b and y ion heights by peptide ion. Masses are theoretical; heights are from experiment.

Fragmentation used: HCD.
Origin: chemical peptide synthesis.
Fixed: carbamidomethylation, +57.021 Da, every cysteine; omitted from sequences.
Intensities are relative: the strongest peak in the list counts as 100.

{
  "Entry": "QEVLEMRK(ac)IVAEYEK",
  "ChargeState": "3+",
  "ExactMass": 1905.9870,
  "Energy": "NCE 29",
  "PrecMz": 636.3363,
  "msms": [[147.113, 19.0, "y1"], [258.108, 12.0, "b2"], [276.155, 9.0, "y2"], [357.177, 7.0, "b3"], [439.219, 15.0, "y3"], [568.261, 8.0, "y4"], [589.332, 10.0, "y9++"], [639.298, 23.0, "y5"], [654.853, 68.0, "y10++"], [719.374, 100.0, "y11++"], [738.367, 27.0, "y6"], [775.916, 94.0, "y12++"], [825.450, 74.0, "y13++"], [851.451, 4.0, "y7"], [880.948, 5.0, "b14++"], [886.445, 5.0, "b7"], [889.971, 18.0, "y14++"]]
}

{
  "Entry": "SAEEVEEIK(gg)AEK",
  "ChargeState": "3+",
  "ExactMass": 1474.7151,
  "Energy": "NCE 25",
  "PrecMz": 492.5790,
  "msms": [[147.113, 31.0, "y1"], [159.076, 83.0, "b2"], [276.155, 12.0, "y2"], [288.119, 20.0, "b3"], [347.193, 51.0, "y3"], [351.711, 19.0, "y5++"], [417.162, 34.0, "b4"], [516.230, 18.0, "b5"], [589.330, 100.0, "y4"], [594.809, 25.0, "y9++"], [659.330, 63.0, "y10++"], [694.849, 23.0, "y11++"], [702.414, 49.0, "y5"], [774.315, 17.0, "b7"], [831.457, 57.0, "y6"], [960.500, 49.0, "y7"], [1059.568, 29.0, "y8"]]
}

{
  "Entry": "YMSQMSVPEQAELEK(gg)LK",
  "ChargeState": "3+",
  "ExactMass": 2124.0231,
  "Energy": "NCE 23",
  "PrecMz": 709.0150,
  "msms": [[147.113, 7.0, "y1"], [295.111, 18.0, "b2"], [372.734, 3.0, "y5++"], [382.143, 4.0, "b3"], [472.774, 4.0, "y7++"], [502.335, 13.0, "y3"], [510.202, 5.0, "b4"], [536.803, 4.0, "y8++"], [631.377, 28.0, "y4"], [641.242, 7.0, "b5"], [649.851, 100.0, "y10++"], [699.385, 20.0, "y11++"], [728.274, 7.0, "b6"], [742.901, 17.0, "y12++"], [744.461, 31.0, "y5"], [808.422, 17.0, "y13++"], [827.343, 27.0, "b7"], [872.451, 5.0, "y14++"], [873.504, 24.0, "y6"], [915.967, 53.0, "y15++"], [944.541, 23.0, "y7"], [981.487, 8.0, "y16++"], [1072.600, 5.0, "y8"], [1298.695, 16.0, "y10"]]
}

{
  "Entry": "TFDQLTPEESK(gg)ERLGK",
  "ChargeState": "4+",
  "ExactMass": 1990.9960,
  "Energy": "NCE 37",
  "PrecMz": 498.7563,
  "msms": [[147.113, 24.0, "y1"], [204.134, 18.0, "y2"], [249.123, 35.0, "b2"], [317.218, 8.0, "y3"], [364.150, 25.0, "b3"], [422.754, 5.0, "y6++"], [429.561, 16.0, "y10+++"], [466.270, 9.0, "y7++"], [473.319, 15.0, "y4"], [492.209, 33.0, "b4"], [530.791, 16.0, "y8++"], [595.312, 23.0, "y9++"], [602.362, 19.0, "y5"], [605.293, 21.0, "b5"], [643.839, 100.0, "y10++"], [694.362, 5.0, "y11++"], [844.500, 14.0, "y6"], [931.532, 36.0, "y7"], [1060.575, 40.0, "y8"], [1189.617, 33.0, "y9"]]
}

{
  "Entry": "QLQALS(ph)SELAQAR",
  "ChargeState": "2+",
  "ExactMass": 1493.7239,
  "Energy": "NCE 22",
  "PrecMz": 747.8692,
  "msms": [[175.119, 26.0, "y1"], [242.150, 36.0, "b2"], [246.156, 38.0, "y2"], [370.208, 37.0, "b3"], [374.215, 49.0, "y3"], [441.246, 21.0, "b4"], [445.252, 50.0, "y4"], [554.330, 27.0, "b5"], [558.336, 28.0, "y5"], [627.298, 52.0, "y11++"], [683.840, 13.0, "y12++"], [941.409, 100.0, "y8"], [1054.493, 34.0, "y9"], [1125.530, 65.0, "y10"]]
}

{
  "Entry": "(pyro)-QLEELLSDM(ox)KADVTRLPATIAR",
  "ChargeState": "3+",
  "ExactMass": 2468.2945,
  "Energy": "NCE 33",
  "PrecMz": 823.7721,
  "msms": [[175.119, 14.0, "y1"], [225.123, 23.0, "b2"], [354.166, 63.0, "b3"], [483.209, 91.0, "b4"], [499.809, 3.0, "y9++"], [549.343, 45.0, "y10++"], [596.293, 25.0, "b5"], [606.857, 10.0, "y11++"], [628.378, 13.0, "y6"], [642.375, 21.0, "y12++"], [706.423, 19.0, "y13++"], [709.377, 4.0, "b6"], [741.462, 6.0, "y7"], [779.940, 22.0, "y14++"], [837.454, 16.0, "y15++"], [880.970, 100.0, "y16++"], [937.512, 65.0, "y17++"], [994.054, 21.0, "y18++"], [1058.575, 7.0, "y19++"]]
}